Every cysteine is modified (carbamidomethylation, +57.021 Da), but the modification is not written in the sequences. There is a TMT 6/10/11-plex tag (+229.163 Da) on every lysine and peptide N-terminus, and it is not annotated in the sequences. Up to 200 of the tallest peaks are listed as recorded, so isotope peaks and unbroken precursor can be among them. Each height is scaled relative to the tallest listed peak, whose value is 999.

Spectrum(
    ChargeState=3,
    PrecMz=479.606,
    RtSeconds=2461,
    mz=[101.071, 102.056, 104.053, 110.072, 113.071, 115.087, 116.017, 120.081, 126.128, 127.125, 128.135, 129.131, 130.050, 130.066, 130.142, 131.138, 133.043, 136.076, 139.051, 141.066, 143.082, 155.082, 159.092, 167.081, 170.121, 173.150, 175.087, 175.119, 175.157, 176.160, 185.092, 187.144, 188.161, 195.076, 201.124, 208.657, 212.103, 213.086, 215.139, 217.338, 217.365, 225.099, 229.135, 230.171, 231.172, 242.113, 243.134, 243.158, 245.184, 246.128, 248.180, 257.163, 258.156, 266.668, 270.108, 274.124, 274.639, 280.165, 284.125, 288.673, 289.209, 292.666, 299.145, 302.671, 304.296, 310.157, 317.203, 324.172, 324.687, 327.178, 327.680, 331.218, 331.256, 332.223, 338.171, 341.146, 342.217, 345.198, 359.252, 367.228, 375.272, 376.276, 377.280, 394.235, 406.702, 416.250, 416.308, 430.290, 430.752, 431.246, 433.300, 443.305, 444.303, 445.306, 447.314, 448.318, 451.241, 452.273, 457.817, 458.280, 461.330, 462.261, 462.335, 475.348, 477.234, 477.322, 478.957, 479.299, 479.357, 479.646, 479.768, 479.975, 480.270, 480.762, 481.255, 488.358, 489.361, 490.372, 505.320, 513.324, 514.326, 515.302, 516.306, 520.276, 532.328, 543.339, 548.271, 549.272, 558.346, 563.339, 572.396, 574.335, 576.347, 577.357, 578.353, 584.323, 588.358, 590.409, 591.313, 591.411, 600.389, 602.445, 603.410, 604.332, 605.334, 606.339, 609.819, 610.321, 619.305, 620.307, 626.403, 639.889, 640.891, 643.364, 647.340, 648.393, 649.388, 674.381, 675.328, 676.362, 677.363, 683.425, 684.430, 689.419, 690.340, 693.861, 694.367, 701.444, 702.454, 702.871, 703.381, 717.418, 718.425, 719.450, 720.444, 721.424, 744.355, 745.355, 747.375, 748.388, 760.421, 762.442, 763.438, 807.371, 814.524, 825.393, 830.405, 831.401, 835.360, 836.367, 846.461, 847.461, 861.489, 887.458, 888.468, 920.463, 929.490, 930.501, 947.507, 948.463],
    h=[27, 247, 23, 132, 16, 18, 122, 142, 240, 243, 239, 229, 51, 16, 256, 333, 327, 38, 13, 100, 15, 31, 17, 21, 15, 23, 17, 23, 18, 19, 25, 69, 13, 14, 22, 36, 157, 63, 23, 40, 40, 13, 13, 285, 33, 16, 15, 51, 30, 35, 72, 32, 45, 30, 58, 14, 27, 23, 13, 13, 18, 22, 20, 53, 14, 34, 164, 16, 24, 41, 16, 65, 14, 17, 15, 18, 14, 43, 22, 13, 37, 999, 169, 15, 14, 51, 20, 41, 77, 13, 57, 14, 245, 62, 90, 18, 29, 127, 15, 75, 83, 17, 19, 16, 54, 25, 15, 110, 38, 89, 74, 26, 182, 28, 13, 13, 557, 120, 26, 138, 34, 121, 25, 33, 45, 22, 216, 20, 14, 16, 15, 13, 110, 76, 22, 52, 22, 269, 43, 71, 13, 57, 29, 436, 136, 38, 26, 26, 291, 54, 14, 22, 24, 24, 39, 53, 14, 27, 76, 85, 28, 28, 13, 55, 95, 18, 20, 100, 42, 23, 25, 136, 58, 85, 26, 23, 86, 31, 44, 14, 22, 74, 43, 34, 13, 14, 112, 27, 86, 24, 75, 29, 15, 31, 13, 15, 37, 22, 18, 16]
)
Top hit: DLGCCLLK (prob. 99%)
Formula: C56[13C]8H111N13[15N]2O17S2
Cleavages seen: 7 of 7
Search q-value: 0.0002
Source protein: Sphingomyelin phosphodiesterase 2 (Smpd2, Q9ET64)
Protein positions: 185-192
Precursor neutral mass: 1435.796 Da
Assignments:
126.128  reporter
127.125  reporter
128.135  reporter
129.131  reporter
130.142  reporter
131.138  reporter
133.043  immonium C(cam)
230.171  tag ion
231.172  tag ion M+1
245.184  y2++
317.203  a1
327.178  y6+++
345.198  b1
359.252  y1-NH3
376.276  y1
377.280  y1 M+1
430.290  a2
458.280  b2
489.361  y2
515.302  b3
516.306  b3 M+1
602.445  y3
647.340  a4
675.328  b4
807.371  a5
835.360  b5
836.367  b5 M+1

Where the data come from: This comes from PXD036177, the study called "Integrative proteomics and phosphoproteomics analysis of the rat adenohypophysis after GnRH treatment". The biological source of the sample is Rattus norvegicus. Sample details: material: adenohypophysis; multiplexed conditions: negative control and GnRH (gonadorelin) treated. The sample was digested using trypsin. Fragment spectra were generated by HCD and measured on Q Exactive HF.